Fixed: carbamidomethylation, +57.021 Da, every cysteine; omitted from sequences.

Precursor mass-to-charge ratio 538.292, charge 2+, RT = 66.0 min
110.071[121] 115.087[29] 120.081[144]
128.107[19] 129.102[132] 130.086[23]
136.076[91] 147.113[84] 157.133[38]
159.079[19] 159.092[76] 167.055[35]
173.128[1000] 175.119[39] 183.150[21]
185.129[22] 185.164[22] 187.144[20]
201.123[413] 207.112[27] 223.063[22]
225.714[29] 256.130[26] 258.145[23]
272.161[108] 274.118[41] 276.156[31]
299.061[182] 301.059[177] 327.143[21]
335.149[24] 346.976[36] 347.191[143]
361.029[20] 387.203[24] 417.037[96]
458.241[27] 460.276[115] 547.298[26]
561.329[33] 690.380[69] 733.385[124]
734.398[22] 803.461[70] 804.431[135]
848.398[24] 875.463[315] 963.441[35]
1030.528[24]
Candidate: SLAASWLAEK, probability 99%
PTMs: none
Theoretical neutral mass: 1074.5710 Da
Bond coverage: 7 of 9
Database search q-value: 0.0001
Precursor neutral mass: 1074.569 Da
Ions assigned:
110.071[121] [unassigned] 115.087[29] [unassigned] 120.081[144] [unassigned]
128.107[19] [unassigned] 129.102[132] [y1-H2O] 130.086[23] [y1-NH3]
136.076[91] [unassigned] 147.113[84] [y1] 157.133[38] [internal LA-CO]
159.079[19] [unassigned] 159.092[76] [immonium W] 167.055[35] [unassigned]
173.128[1000] [a2] 175.119[39] [unassigned] 183.150[21] [unassigned]
185.129[22] [internal LA] 185.164[22] [unassigned] 187.144[20] [unassigned]
201.123[413] [b2] 207.112[27] [unassigned] 223.063[22] [unassigned]
225.714[29] [unassigned] 256.130[26] [unassigned] 258.145[23] [y2-H2O]
272.161[108] [b3] 274.118[41] [internal SW] 276.156[31] [y2]
299.061[182] [unassigned] 301.059[177] [unassigned] 327.143[21] [unassigned]
335.149[24] [unassigned] 346.976[36] [unassigned] 347.191[143] [y3]
361.029[20] [unassigned] 387.203[24] [internal SWL] 417.037[96] [unassigned]
458.241[27] [internal ASWL] 460.276[115] [y4] 547.298[26] [unassigned]
561.329[33] [unassigned] 690.380[69] [unassigned] 733.385[124] [y6]
734.398[22] [unassigned] 803.461[70] [unassigned] 804.431[135] [y7]
848.398[24] [unassigned] 875.463[315] [y8] 963.441[35] [unassigned]
1030.528[24] [unassigned]

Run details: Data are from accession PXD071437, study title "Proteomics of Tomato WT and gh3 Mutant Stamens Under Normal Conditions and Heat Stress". Sample origin: Solanum lycopersicum. Conditions of this sample: strain: Micro-Tom; material: stamens from 10 mm floral buds. Proteolytic enzyme: trypsin. Instrument = Q Exactive.